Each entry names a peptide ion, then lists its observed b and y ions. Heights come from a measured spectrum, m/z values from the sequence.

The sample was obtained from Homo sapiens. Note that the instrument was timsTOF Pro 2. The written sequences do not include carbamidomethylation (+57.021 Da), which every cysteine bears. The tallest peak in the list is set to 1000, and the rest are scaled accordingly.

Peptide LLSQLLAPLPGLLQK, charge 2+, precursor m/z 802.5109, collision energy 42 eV
865.55|1000 y8
555.35|853 b5
442.27|800 b4
936.59|763 y9
768.50|678 y7
655.41|633 y6
558.36|335 y5
1049.67|314 y10
501.34|298 y4
668.43|224 b6
1162.76|212 y11
739.47|37 b7

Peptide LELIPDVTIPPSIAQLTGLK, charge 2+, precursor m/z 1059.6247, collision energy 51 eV
780.45|1000 b7
356.22|930 b3
1124.67|547 y11
994.58|461 b9
730.45|383 y7
881.50|328 b8
1027.61|242 y10
1275.72|70 b12

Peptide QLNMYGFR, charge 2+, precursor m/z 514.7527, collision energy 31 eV
379.21|1000 y3
542.27|688 y4
787.36|635 y6
673.31|566 y5
322.19|240 y2
900.44|149 y7

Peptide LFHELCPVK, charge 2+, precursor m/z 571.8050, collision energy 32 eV
616.35|1000 y5
800.38|812 b6
745.39|719 y6
1029.52|644 y8
640.35|638 b5
398.22|462 b3
882.45|406 y7
527.26|331 b4
343.23|325 y3

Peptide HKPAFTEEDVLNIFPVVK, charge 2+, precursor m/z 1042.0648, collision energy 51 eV
589.37|1000 y5
442.30|842 y4
702.45|684 y6
581.32|646 b5
434.25|444 b4
929.58|436 y8
682.37|402 b6
1143.68|342 y10
816.50|325 y7
1055.48|312 b9
266.16|291 b2
1028.65|291 y9
811.41|273 b7
1272.72|154 y11
1502.81|38 y13

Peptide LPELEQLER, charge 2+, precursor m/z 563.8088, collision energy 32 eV
916.47|1000 y7
211.14|653 b2
340.19|490 b3
674.35|400 y5
304.16|374 y2
545.30|362 y4
787.43|328 y6
417.25|245 y3
1013.53|241 y8
710.37|234 b6

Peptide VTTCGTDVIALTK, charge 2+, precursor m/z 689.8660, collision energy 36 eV
759.46|1000 y7
917.53|694 y9
1018.49|694 b10
860.51|660 y8
644.43|604 y6
361.24|500 y3
1178.61|319 y11

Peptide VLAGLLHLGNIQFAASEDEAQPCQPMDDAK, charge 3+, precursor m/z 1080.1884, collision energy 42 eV
676.30|1000 y6
595.25|780 y10²⁺
1504.60|731 y13
448.20|699 y4
615.37|650 b12²⁺
988.59|618 b10
454.30|607 b5
1089.56|597 b21²⁺
1229.74|586 b12
925.49|538 b18²⁺
579.24|516 y5
1061.44|500 y9
531.22|489 y9²⁺
341.22|473 b4
1025.53|452 b20²⁺
1282.13|452 b24²⁺
896.36|414 y16²⁺
1101.68|398 b11
804.36|382 y7
817.53|328 b8
874.55|231 b9

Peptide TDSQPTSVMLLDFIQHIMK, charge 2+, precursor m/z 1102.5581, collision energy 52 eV
432.17|1000 b4
1031.53|939 y8
529.23|664 b5
528.30|629 y4
769.44|414 y6
816.37|405 b8
656.35|207 y5
391.24|78 y3

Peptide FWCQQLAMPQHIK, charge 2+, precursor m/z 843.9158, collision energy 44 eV
397.26|1000 y3
622.37|792 y5
753.41|776 y6
494.19|672 b3
934.42|584 b7
937.53|584 y8
334.15|96 b2
863.39|80 b6
824.44|72 y7

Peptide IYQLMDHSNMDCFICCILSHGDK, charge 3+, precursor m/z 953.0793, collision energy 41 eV
1101.45|1000 b17²⁺
277.15|983 b2
1089.48|899 y9
601.79|888 y10²⁺
545.24|860 y9²⁺
674.79|799 b11²⁺
405.21|776 b3
1047.44|676 y17²⁺
456.22|665 y4
1348.57|659 b11
1104.95|648 y18²⁺
1227.01|648 y20²⁺
884.88|620 b14²⁺
1372.57|604 y22²⁺
518.30|586 b4
754.80|564 b12²⁺
828.34|547 b13²⁺
1170.47|525 y19²⁺
649.34|520 b5
812.85|492 y13²⁺
319.16|486 y3
675.32|480 y11²⁺
755.34|441 y12²⁺
901.42|430 b7
935.39|419 y15²⁺
656.34|352 y6
988.46|318 b8
929.45|307 y8
543.25|302 y5
1349.63|285 y11
1202.57|257 y10
769.42|129 y7

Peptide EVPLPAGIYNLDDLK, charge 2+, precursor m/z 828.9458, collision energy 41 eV
260.20|1000 y2
1054.56|828 b10
326.17|661 b3
439.26|645 b4
717.38|581 y6
536.31|548 b5
1218.64|543 y11
1121.58|511 y10
993.53|505 y8
880.44|462 y7
1331.72|371 y12
607.34|285 b6
1050.55|274 y9
1428.77|253 y13
777.45|237 b8
1282.67|194 b12

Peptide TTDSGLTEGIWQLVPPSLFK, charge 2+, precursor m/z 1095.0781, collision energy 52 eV
1028.61|1000 y9
805.36|948 b8
575.27|938 b6
688.40|875 y6
407.27|771 y3

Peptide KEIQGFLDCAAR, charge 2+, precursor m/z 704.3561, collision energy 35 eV
499.29|1000 b4
909.42|904 y8
371.23|896 b3
477.22|867 y4
705.33|645 y6
852.40|622 y7
1279.61|526 y11
592.25|511 y5
1037.48|430 y9
1150.57|244 y10